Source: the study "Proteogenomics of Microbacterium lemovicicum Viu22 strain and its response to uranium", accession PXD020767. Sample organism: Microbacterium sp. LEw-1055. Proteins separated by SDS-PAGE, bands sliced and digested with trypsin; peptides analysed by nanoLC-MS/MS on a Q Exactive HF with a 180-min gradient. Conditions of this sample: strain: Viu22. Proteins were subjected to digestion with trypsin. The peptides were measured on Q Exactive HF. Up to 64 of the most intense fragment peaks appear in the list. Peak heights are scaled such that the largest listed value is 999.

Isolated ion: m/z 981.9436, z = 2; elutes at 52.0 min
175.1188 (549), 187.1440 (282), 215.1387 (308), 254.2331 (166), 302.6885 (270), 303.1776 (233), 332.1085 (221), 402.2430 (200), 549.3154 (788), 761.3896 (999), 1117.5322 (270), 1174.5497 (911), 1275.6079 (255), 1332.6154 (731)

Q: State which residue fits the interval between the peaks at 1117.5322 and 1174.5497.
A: The gap is 57.0175, which matches glycine (G), residue mass 57.0215.

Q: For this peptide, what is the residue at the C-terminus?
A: R (arginine).

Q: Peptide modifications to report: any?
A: No.

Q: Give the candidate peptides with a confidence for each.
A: LTDDDAGTGGGGANPDFVQR
Chance of being right: 99%
Other possibilities: -

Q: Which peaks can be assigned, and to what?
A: 175.1188: y1, 303.1776: y2, 402.2430: y3, 549.3154: y4, 761.3896: y6, 1117.5322: y11, 1174.5497: y12, 1275.6079: y13, 1332.6154: y14, 215.1387: b2, 187.1440: a2, 332.1085: TDD internal

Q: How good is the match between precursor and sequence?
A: The error is +0.6 ppm relative to the theoretical m/z of 981.9430.

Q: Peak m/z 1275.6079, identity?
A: For m/z 1275.6079, the assignment is y13: the last 13 residues (TGGGGANPDFVQR), charge 1+.